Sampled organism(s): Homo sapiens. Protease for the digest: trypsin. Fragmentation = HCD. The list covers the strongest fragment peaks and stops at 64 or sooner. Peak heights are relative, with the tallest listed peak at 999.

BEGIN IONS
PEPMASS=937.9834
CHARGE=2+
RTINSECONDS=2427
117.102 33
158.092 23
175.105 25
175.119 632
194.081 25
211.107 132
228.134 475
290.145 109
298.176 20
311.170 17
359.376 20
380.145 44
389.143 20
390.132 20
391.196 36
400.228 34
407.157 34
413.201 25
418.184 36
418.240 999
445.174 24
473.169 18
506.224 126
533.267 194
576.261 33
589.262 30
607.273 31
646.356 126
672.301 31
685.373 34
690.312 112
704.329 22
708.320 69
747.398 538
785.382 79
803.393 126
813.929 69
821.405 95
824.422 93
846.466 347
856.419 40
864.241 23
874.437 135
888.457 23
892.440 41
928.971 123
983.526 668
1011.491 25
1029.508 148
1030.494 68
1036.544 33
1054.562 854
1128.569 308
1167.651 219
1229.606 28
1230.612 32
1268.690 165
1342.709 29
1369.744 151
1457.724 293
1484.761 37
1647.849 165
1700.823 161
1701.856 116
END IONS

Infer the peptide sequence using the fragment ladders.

With m/z 937.9834 and charge 2+, the precursor has a neutral mass of 1873.952 Da.

From the C-terminus, the y series, with water plus one proton (19.018) as its origin:
y1 175.119: +156.101 = R
y2 290.145: +115.026 = D
y3 418.240: +128.095 = K
y4 533.267: +115.027 = D
y5 646.356: +113.089 = L/I
y6 747.398: +101.042 = T
y7 846.466: +99.068 = V
y8 983.526: +137.060 = H
y9 1054.562: +71.036 = A
y10 1167.651: +113.089 = L/I
y11 1268.690: +101.039 = T
y12 1369.744: +101.054 = T
y13 1484.761: +115.017 = tentatively D
MH+ minus the last y ion: 390.20 = a gap that this step does not resolve

b series read N-terminus first; origin at a proton (1.007):
b2 228.134: +227.127 = possibly A + R, or L/I + N, or Q + V (order not shown)
b3 391.196: +163.062 = Y
b4 506.224: +115.028 = tentatively D
b5 607.273: +101.049 = T
b6 708.320: +101.047 = T
b7 821.405: +113.085 = L/I
b8 892.440: +71.035 = A
b9 1029.508: +137.068 = H
b10 1128.569: +99.061 = V
b11 1229.606: +101.037 = T
b12 1342.709: +113.103 = L/I
b13 1457.724: +115.015 = D
MH+ minus water minus the last b ion: 399.22 = a gap that this step does not resolve

These steps get as far as <gap 227.127>Y<gap 115.028>TTLAHVTLDKDR, leaving the gaps open. I and L are not distinguished.

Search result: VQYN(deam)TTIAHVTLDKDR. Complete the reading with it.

VQ accounts for the 227.127 gap (calc. 227.127).
N(deam) accounts for the 115.028 gap (calc. 115.027).
The whole peptide comes to 1873.953 Da, against 1873.952 measured.

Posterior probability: 99%
Interpreted peaks: 175.12 [y1 +R], 290.15 [y2 +D], 418.24 [y3 +K], 533.27 [y4 +D], 646.36 [y5 +L], 747.40 [y6 +T], 846.47 [y7 +V], 983.53 [y8 +H], 1054.56 [y9 +A], 1167.65 [y10 +I], 1268.69 [y11 +T], 1369.74 [y12 +T], 685.37 [y12++], 1484.76 [y13 +N(deam)], 1647.85 [y14 +Y], 824.42 [y14++], 888.46 [y15++ +Q], 228.13 [b2 +VQ], 391.20 [b3 +Y], 506.22 [b4 +N(deam)], 607.27 [b5 +T], 708.32 [b6 +T], 821.41 [b7 +I], 892.44 [b8 +A], 1029.51 [b9 +H], 1128.57 [b10 +V], 1229.61 [b11 +T], 1342.71 [b12 +L], 1457.72 [b13 +D], 158.09 [y1-NH3], 400.23 [y3-H2O], 1036.54 [y9-H2O], 211.11 [b2-NH3], 589.26 [b5-H2O], 690.31 [b6-H2O], 803.39 [b7-H2O], 874.44 [b8-H2O], 1011.49 [b9-H2O], 928.97 [p-H2O++], 380.15 [int. YN(deam)T], 407.16 [int. QYN(deam)], 1230.61 [b11 iso1]